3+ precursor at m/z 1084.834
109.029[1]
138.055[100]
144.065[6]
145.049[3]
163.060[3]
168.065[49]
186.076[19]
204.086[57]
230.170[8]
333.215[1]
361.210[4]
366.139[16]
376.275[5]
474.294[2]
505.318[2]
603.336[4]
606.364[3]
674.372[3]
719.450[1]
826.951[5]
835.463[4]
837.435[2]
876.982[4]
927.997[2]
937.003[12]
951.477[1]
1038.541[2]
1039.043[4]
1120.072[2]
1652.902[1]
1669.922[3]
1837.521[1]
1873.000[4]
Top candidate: (tmt)-MLEAYN(HexNAc3Hex6)LTEK(tmt) at M+1
Confidence in the match: 0.90
Formula: C129[13C]8H225N17[15N]2O67S
Calculated mass: 3250.4713 Da
Bond coverage: 9 of 9
From protein: Collagen alpha-1(XII) chain (Col12a1, Q60847)
Neutral mass: 3251.480 Da (M+1 peak)
Residues the ladder does not order: none
What each peak is: 138.055 oxonium HexNAc fragment, 144.065 oxonium HexNAc fragment, 168.065 oxonium HexNAc-2H2O, 186.076 oxonium HexNAc-H2O, 204.086 oxonium HexNAc, 230.170 cleaved tag, 333.215 a1, 361.210 b1, 366.139 oxonium HexHexNAc, 376.275 y1, 474.294 b2, 505.318 y2, 603.336 b3, 606.364 y3, 674.372 b4, 719.450 y4, 835.463 Y0^2+, 837.435 b5, 937.003 Y1^2+, 951.477 b6, 1038.541 Y2^2+, 1039.043 Y2^2+ isotope, 1669.922 Y0, 1873.000 Y1

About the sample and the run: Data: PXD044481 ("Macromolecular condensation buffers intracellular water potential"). The sample was taken from Mus musculus. Experimental condition: material: primary lung fibroblasts; tmt channels: control, hypoosmotic, hyperosmotic, low temperature, high temperature (duplicates) mixed in one run. The protease used was trypsin. Fragmentation was carried out by HCD, with Q Exactive as the instrument.